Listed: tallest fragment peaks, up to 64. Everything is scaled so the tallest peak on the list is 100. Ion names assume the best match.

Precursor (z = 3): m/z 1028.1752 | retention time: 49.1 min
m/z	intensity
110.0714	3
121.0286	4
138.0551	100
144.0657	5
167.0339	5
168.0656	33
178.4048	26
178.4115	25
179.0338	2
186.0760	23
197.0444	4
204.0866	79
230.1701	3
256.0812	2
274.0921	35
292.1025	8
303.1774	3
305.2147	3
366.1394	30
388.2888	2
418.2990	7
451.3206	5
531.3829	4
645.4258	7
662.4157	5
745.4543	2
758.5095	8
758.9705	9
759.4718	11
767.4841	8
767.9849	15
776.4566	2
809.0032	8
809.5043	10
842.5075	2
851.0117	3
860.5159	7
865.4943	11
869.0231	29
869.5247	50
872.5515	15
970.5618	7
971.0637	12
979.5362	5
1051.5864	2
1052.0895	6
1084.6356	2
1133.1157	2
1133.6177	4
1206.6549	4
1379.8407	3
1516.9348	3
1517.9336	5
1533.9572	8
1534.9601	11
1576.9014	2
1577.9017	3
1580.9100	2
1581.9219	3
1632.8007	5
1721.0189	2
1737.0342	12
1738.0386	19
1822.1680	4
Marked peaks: y1 +K[+304.2071] = 451.3206 | y3 +PN = 662.4157 | y4 +N = 776.4566 | b1 +[+304.2071]-L = 418.2990 | b2 +L = 531.3829 | b3 +N = 645.4258 | b4 +I = 758.5095 | b5 +N = 872.5515 | HexNAc fragment oxonium = 138.0551 | HexNAc fragment oxonium = 144.0657 | HexNAc-2H2O oxonium = 168.0656 | HexNAc-H2O oxonium = 186.0760 | HexNAc oxonium = 204.0866 | NeuAc-H2O oxonium = 274.0921 | NeuAc oxonium = 292.1025 | HexHexNAc oxonium = 366.1394 | Y0++ = 767.4841 | Y1++ = 869.0231 | Y2++ = 970.5618 | Y3++ = 1051.5864 | Y0 = 1533.9572 | Y1 = 1737.0342 | cleaved tag = 305.2147 | Y0++ 13C = 767.9849 | Y1++ 13C = 869.5247 | Y2++ 13C = 971.0637 | Y0 13C = 1534.9601 | Y1 13C = 1738.0386
Peptide call: [+304.2071]-LLNINPN[+1548.5448]K[+304.2071], highly likely, 90%
Modified residues: a TMTpro tag on the N-terminus, an N-glycan of composition HexNAc3Hex4NeuAc1 on N7 and a TMTpro tag on K8 | Calculated monoisotopic mass: 3081.4984 Da | Error: +1.7 ppm | Share of listed intensity explained: 73% | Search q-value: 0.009 | From protein: Lysosome-associated membrane glycoprotein 1 (LAMP1, P11279) | Neutral mass: 3081.504 Da | Order not shown by the fragments: P6-N7

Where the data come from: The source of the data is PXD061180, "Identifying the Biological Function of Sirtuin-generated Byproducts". The sample analysed here came from Homo sapiens. Sample conditions: strain: HCT116; material: cell lysate; extract: soluble fraction after 48-58 °C heat gradient; multiplexed treatments: water control, O-acetyl-ADP-ribose, ADP-ribose, nicotinamide, NAD, AMP (1 mM each). Digestion was done with trypsin. Spectra were recorded on Orbitrap Fusion Lumos using HCD fragmentation.